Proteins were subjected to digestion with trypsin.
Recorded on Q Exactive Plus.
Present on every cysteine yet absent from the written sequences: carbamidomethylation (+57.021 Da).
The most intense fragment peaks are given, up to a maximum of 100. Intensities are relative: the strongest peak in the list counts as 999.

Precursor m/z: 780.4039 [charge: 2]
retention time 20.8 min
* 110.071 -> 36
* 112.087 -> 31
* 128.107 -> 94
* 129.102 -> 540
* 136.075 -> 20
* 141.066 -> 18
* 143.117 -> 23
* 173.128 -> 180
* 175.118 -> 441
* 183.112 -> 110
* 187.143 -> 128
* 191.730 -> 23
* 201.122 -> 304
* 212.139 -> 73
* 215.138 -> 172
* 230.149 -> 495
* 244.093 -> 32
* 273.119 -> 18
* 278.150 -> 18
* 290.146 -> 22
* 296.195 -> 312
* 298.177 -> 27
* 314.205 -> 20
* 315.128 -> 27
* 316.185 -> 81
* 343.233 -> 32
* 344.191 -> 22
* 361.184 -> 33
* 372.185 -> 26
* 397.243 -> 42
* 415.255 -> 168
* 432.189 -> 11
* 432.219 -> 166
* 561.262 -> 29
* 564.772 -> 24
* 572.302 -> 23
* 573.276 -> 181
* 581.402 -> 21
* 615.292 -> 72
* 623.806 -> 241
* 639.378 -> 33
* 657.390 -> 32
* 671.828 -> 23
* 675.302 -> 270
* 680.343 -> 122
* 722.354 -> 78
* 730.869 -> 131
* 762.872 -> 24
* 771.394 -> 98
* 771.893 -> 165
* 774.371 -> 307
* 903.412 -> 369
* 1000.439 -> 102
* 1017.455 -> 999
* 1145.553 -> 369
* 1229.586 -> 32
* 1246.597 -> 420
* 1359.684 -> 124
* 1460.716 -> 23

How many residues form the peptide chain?
Residues: 14.

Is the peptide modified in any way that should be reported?
No, there is none to report.

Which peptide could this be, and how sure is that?
1. VTITKNEVNEAADR, probability 99%

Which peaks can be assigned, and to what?
y1 +R = 175.118; y2 +D = 290.146; y3 +A = 361.184; y4 +A = 432.219; y5 +E = 561.262; y6 +N = 675.302; y7 +V = 774.371; y8 +E = 903.412; y9 +N = 1017.455; y10 +K = 1145.553; y10++ = 573.276; y11 +T = 1246.597; y11++ = 623.806; y12 +I = 1359.684; y12++ = 680.343; y13 +T = 1460.716; y13++ = 730.869; b2 +VT = 201.122; b3 +I = 314.205; b4 +T = 415.255; b6 +KN = 657.390; y2-NH3 = 273.119; y9-NH3 = 1000.439; y10-NH3++ = 564.772; y11-NH3++ = 615.292; y12-NH3++ = 671.828; y13-NH3++ = 722.354; b2-H2O = 183.112; b3-H2O = 296.195; b4-H2O = 397.243; b6-H2O = 639.378; a2 = 173.128; prec-H2O++ = 771.394; prec-NH3++ = 771.893; internal-TI-CO = 187.143; internal-TK-H2O = 212.139; internal-TI = 215.138; internal-TK = 230.149; internal-NE = 244.093; internal-TIT-H2O = 298.177; internal-NEA = 315.128; internal-TIT = 316.185; internal-ITK = 343.233; internal-TKN = 344.191; internal-KNE = 372.185; imm. R-NH3 = 112.087

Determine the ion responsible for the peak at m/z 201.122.
m/z 201.122 corresponds to b2, i.e. the first 2 residues (VT), charge 1+.

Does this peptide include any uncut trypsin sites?
The missed-cleavage count is 1, with no cut after K5.

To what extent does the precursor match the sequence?
The error is -1.2 ppm, given a calculated m/z of 780.4048.